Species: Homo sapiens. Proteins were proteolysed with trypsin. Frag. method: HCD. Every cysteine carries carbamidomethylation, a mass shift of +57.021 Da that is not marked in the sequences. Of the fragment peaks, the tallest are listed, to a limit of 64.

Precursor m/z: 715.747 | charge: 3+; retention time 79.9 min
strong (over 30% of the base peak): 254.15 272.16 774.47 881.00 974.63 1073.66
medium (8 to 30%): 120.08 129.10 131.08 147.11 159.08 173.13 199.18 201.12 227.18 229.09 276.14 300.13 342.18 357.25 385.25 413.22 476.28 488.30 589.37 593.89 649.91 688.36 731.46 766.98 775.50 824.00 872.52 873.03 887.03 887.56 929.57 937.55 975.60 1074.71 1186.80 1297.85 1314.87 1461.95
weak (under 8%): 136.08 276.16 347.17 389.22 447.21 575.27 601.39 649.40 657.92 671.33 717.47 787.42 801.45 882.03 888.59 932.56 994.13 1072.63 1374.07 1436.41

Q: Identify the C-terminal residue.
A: Lysine [K].

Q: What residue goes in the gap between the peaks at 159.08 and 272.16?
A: The distance between the peaks is 113.08, which fits the residue mass of leucine or isoleucine (L/I), 113.08.

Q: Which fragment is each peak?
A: {"120.08": "imm F", "129.10": "y(1)-H2O", "131.08": "a(2)", "147.11": "y(1)", "159.08": "b(2)", "173.13": "internal-SL-CO", "199.18": "internal-LI-CO", "201.12": "internal-SL", "227.18": "internal-LI", "229.09": "internal-NN", "254.15": "b(3)-H2O", "272.16": "b(3)", "276.14": "internal-FQ", "276.16": "y(2)", "300.13": "internal-NNA", "347.17": "internal-AFQ", "357.25": "a(4)", "385.25": "b(4)", "389.22": "internal-FQL", "476.28": "y(4)", "589.37": "y(5)", "649.40": "y(12)-NH3++", "774.47": "y(7)", "881.00": "y(16)++", "887.56": "y(8)", "937.55": "y(17)++", "1073.66": "y(10)"}

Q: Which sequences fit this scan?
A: {"ASLINNAFQLVSIGKLSIEK": "99%"}

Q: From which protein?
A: Endoplasmic reticulum aminopeptidase 1 (ERAP1, Q9NZ08), residues 637 to 656.

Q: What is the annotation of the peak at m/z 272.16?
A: m/z 272.16 represents b(3), namely the first 3 residues (ASL), charge 1+.

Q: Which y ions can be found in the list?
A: y1, y2, y4, y5, y7, y8, y10, y16 and y17.

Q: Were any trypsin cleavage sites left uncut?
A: 1, located after K15.